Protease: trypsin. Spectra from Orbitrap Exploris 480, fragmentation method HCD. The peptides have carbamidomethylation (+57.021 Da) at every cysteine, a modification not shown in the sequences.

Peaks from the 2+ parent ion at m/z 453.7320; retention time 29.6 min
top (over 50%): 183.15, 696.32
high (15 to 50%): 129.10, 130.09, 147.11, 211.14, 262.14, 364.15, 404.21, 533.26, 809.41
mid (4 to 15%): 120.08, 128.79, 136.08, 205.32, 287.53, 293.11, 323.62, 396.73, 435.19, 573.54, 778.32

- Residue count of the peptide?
  8 residues long.

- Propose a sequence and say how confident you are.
  PIYEAADK
Probability: 99%

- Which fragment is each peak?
  183.15 a2; 696.32 y6; 809.41 y7; 404.21 y4; 129.10 y1-H2O; 364.15 YEA internal; 147.11 y1; 262.14 y2; 211.14 b2; 533.26 y5; 130.09 y1-NH3; 293.11 YE internal; 136.08 imm Y

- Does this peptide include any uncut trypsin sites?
  Zero.

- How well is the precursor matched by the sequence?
  The deviation from the calculated m/z of 453.7320 is 0.0 ppm.